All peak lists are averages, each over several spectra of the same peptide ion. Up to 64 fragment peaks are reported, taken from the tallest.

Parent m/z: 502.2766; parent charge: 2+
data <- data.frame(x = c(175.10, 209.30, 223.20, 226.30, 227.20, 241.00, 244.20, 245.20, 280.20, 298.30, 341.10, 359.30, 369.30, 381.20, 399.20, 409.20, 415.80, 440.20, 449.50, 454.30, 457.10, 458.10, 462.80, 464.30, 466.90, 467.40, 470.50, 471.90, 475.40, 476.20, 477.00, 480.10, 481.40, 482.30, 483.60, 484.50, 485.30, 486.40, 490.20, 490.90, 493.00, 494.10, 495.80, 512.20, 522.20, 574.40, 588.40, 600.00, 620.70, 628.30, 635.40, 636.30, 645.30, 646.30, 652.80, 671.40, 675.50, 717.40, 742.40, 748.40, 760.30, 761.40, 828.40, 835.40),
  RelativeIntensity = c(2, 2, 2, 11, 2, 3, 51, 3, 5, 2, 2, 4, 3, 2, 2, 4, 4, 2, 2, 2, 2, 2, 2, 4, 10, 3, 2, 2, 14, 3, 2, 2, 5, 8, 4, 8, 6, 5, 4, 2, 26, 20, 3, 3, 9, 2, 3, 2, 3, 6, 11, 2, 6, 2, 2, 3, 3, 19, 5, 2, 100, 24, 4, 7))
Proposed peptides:
  APSLLYDPK, 99%
Mods: none
Molecular formula: C47H74N10O14
Calculated mass: 1002.5386 Da
Matched intensity: 59%
Bonds covered: 7 of 8
Protein's organism: Schizosaccharomyces pombe
Order not shown by the fragments: P8-K9
Ions assigned: [(244.20, "y2"), (359.30, "y3"), (369.30, "b4"), (454.30, "a5"), (464.30, "b5-H2O"), (466.90, "y8++"), (482.30, "b5"), (493.00, "p-H2O++"), (522.20, "y4"), (635.40, "y5"), (636.30, "y5 isotope"), (645.30, "b6"), (646.30, "b6 isotope"), (742.40, "b7-H2O"), (748.40, "y6"), (760.30, "b7"), (761.40, "b7 isotope"), (835.40, "y7")]

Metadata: Source species: Schizosaccharomyces pombe. The fragmentation method was CID. Fragments were measured at unit resolution, so match them within 0.5 m/z.